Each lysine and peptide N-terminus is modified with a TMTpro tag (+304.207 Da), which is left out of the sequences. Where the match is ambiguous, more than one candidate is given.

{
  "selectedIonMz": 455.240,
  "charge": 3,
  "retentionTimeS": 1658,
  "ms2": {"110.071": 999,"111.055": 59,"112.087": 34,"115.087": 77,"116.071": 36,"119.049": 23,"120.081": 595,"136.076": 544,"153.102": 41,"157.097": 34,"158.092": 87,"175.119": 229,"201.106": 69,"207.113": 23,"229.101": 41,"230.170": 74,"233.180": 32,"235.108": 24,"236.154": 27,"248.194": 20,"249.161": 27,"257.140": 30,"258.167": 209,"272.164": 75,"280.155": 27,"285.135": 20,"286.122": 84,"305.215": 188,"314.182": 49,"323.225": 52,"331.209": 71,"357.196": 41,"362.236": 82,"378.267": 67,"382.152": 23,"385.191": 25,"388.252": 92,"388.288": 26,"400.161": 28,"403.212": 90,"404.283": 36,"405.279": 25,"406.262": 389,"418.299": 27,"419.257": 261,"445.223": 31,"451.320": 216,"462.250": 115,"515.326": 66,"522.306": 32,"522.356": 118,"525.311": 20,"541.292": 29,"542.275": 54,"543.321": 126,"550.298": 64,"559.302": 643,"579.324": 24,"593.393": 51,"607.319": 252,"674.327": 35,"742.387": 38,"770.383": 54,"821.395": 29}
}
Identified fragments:
immonium H 110.071
y5 559.302
immonium F 120.081
b1 406.262
y1 175.119
tag ion 305.215
b2 543.321
y4 462.250
b4++ 403.212
y1-NH3 158.092
int PMG 286.122
b2++ 272.164
y3 331.209
int PM-CO 201.106
a1 378.267
a2 515.326
y5-NH3 542.275
y3-NH3 314.182
int PM 229.101
y6 674.327
int GV 157.097
immonium R-NH3 112.087
y4-NH3 445.223
int HF-CO 257.140
y7 821.395
int HFD 400.161
y5++ 280.155
int PMGV 385.191
b2-H2O 525.311
int HF 285.135
Best hit: THFDPMGVR
Reliability: 99%
PTMs: only the fixed ones; Formula: C54[13C]7H95N15[15N]2O16S; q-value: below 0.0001; Protein: tRNA (guanine(27)-N(2))-dimethyltransferase (TRMT1L, Q7Z2T5); Location: 668-676; Species: Homo sapiens; Neutral mass: 1362.698 Da; Order not shown by the fragments: G7-V8

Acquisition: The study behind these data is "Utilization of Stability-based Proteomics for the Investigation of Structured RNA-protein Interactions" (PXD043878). Organism(s): Homo sapiens. Sample conditions: strain: LNCaP; material: nuclear lysate. Proteolysis was carried out with trypsin. Instrument used: Orbitrap Exploris 480. Fragmentation used: HCD.